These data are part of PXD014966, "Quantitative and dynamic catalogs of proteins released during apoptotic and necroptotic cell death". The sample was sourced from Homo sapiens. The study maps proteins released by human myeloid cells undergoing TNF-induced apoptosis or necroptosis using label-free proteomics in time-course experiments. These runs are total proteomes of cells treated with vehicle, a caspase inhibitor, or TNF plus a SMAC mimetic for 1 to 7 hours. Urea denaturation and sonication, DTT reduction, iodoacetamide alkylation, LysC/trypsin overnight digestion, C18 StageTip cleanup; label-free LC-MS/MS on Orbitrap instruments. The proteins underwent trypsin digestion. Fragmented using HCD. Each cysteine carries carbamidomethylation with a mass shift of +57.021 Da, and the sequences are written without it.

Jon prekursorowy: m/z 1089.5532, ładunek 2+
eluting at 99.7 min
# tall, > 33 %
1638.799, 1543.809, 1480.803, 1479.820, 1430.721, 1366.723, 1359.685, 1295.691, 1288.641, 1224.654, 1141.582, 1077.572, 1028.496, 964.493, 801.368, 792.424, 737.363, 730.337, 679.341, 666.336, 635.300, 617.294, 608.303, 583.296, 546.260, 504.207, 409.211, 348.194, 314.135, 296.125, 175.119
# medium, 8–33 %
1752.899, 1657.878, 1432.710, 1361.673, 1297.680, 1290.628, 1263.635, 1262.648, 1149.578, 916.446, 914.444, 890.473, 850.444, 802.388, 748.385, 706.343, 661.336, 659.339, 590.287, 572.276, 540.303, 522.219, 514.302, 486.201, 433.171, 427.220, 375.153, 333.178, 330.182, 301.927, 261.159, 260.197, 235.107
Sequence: ASESFLLAAFLNLAM(ox)CYLK [near certain]
Mods: oxidation on M15
Formula: C100H156N22O28S2
Intensity explained: 50%
Taxon: Homo sapiens
Neutral mass: 2177.092 Da
Residues whose order the peaks leave open: A1-S4, C16-Y17, L18-K19
Peak labels: [(260.197, "y2"), (330.182, "int. SFL-H2O"), (348.194, "int. SFL"), (375.153, "b4"), (504.207, "b5-H2O"), (522.219, "b5"), (583.296, "y4"), (617.294, "b6-H2O"), (635.300, "b6"), (730.337, "y5"), (748.385, "b7"), (801.368, "y6"), (890.473, "b9"), (914.444, "y7"), (964.493, "y8-CH4SO"), (1028.496, "y8"), (1141.582, "y9"), (1224.654, "y10-CH4SO"), (1288.641, "y10"), (1295.691, "y11-CH4SO"), (1359.685, "y11"), (1366.723, "y12-CH4SO"), (1430.721, "y12"), (1543.809, "y13")]